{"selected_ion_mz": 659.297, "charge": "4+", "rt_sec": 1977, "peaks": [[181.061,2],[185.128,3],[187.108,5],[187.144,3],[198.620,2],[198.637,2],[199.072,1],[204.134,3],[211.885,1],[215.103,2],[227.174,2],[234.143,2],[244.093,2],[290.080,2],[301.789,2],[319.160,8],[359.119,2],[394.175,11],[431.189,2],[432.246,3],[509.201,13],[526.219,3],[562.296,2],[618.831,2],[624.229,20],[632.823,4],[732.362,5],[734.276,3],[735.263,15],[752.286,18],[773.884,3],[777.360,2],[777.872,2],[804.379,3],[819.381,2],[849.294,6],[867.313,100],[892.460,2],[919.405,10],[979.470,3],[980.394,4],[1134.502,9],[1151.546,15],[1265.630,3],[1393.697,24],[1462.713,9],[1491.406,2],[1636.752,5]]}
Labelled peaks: 234.143 is y2 +SK | 394.175 is y3 +C(cam) | 509.201 is y4 +D | 624.229 is y5 +D | 752.286 is y6 +Q | 867.313 is y7 +D | 980.394 is y8 +I | 526.219 is b5 | 1151.546 is b11 | 632.823 is b12++ +I | 1393.697 is b13 +E | 777.360 is b14++ +C(cam) | 734.276 is y6-H2O | 735.263 is y6-NH3 | 849.294 is y7-H2O | 1636.752 is b15-H2O | 819.381 is b15-NH3++ | 227.174 is int(LI) | 244.093 is int(DQ) | 290.080 is int(EC(cam)) | 359.119 is int(DQD)
Leading candidate: TASEHKEGPTLIEC(cam)TIDQDDC(cam)SK (confidence 0.99)
Modifications: carbamidomethylation on C14 and carbamidomethylation on C21 | Formula: C106H172N30O44S2 | Calculated monoisotopic mass: 2633.1585 Da | Share of listed intensity explained: 73% | Bond coverage: 12 of 22 | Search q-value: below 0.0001 | Precursor neutral mass: 2633.159 Da

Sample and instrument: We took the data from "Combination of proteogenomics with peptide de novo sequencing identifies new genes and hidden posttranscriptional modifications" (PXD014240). Organism(s): Sordaria macrospora. Sample details: strain: R19027 (wild type); genotype: wild type; genome: PRJNA391581; material: mycelium; time: 7 days; medium: BMM liquid medium; method: trypsin digestion, pH 8. The protease here was trypsin.